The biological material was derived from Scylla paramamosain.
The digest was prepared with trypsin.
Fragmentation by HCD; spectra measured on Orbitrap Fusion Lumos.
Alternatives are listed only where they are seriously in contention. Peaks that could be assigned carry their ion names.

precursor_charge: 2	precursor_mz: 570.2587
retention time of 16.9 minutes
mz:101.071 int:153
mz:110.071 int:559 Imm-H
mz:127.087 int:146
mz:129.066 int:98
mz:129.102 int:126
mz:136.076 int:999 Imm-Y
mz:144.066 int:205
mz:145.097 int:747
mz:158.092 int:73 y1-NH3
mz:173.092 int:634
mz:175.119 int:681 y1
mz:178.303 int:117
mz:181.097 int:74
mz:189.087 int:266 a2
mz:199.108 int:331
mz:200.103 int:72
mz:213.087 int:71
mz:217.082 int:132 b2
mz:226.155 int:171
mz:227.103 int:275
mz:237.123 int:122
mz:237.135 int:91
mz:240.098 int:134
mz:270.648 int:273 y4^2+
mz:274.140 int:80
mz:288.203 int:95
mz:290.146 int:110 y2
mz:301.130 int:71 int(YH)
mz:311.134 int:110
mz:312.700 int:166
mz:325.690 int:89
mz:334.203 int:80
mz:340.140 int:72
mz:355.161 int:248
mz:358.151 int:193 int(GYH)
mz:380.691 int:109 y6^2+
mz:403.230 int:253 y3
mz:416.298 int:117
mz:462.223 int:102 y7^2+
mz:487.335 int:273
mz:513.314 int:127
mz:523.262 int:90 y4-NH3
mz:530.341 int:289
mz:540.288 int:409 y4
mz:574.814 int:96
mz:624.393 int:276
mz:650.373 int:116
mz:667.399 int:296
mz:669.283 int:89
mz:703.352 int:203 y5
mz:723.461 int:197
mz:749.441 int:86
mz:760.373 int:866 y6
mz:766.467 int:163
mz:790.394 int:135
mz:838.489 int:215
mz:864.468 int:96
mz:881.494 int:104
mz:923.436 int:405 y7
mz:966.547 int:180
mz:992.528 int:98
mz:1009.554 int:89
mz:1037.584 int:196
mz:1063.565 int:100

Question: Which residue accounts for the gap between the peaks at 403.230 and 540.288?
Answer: gap=137.058; residue=histidine (H); residue mass=137.059

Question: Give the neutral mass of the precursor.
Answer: 1138.503 Da. Working: subtract the proton mass 1.00728 from the m/z, then multiply by 2.

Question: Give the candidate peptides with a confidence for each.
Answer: DTYGYHIDR, 0.99

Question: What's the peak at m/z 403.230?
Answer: The ion y3 accounts for m/z 403.230: the last 3 residues (IDR), charge 1+.